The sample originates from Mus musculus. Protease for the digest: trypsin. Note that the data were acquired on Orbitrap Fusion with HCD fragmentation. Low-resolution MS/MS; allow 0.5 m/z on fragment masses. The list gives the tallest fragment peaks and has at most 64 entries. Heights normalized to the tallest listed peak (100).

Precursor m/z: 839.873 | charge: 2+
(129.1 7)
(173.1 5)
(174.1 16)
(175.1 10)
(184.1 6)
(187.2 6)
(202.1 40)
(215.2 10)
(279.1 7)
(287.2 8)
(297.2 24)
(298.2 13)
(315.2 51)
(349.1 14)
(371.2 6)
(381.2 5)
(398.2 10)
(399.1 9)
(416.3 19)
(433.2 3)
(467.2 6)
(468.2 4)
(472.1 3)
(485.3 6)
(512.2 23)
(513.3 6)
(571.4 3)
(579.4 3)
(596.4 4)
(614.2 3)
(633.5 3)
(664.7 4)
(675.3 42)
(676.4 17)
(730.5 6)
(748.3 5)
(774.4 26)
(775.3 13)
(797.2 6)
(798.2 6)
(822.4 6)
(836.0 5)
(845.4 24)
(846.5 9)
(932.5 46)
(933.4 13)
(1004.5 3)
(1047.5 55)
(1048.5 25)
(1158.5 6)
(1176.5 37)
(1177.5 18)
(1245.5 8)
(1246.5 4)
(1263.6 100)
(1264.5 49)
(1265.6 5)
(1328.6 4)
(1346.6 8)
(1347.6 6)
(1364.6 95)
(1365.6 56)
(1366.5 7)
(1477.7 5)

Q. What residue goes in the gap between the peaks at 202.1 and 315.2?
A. The gap amounts to 113.1; the matching residue is leucine or isoleucine (L/I) at residue mass 113.1.

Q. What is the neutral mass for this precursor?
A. 1677.731 Da, found by subtracting 1.00728 from the m/z and multiplying the difference by 2.

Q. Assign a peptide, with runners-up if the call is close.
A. NSLTSEDSAVYYCAR
Match probability: 99%

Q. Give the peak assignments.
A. 349.1 (y3), 512.2 (y4), 675.3 (y5), 774.4 (y6), 845.4 (y7), 932.5 (y8), 1047.5 (y9), 1176.5 (y10), 1263.6 (y11), 1364.6 (y12), 1477.7 (y13), 202.1 (b2), 315.2 (b3), 416.3 (b4), 1004.5 (b10), 1158.5 (y10-H2O), 1245.5 (y11-H2O), 1346.6 (y12-H2O), 184.1 (b2-H2O), 297.2 (b3-H2O), 398.2 (b4-H2O), 485.3 (b5-H2O), 614.2 (b6-H2O), 174.1 (a2), 287.2 (a3), 513.3 (y4 isotope), 676.4 (y5 isotope), 775.3 (y6 isotope), 846.5 (y7 isotope), 933.4 (y8 isotope), 1048.5 (y9 isotope), 1177.5 (y10 isotope), 1264.5 (y11 isotope), 1365.6 (y12 isotope)

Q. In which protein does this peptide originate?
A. Ig heavy chain V region MOPC 104E (P01756), residues 84 to 98; it is shared, with other genes numbering 14.

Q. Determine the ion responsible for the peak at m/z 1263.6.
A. Peak at m/z 1263.6, assigned y11: the last 11 residues (SEDSAVYYCAR), charge 1+.